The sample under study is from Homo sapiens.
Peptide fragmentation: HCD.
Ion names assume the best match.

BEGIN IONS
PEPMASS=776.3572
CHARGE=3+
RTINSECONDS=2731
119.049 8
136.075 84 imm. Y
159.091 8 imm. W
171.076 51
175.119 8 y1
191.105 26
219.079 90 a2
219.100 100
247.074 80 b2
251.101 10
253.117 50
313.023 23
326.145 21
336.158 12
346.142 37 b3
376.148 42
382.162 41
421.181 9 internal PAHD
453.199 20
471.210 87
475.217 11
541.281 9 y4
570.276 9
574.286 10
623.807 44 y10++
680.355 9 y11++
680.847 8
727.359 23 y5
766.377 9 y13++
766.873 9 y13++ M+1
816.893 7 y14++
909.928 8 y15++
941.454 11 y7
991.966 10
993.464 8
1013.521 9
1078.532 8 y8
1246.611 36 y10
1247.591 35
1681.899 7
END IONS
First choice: DMVYWTGDIPAHDVWHQTR (confident)
Chemical formula: C105H147N29O30S; Matched intensity: 45%; Backbone bonds with an ion: 12 of 18; Protein: Sphingomyelin phosphodiesterase (SMPD1, P17405); Location: 273-291; Protein's organism: Homo sapiens; Neutral mass: 2326.050 Da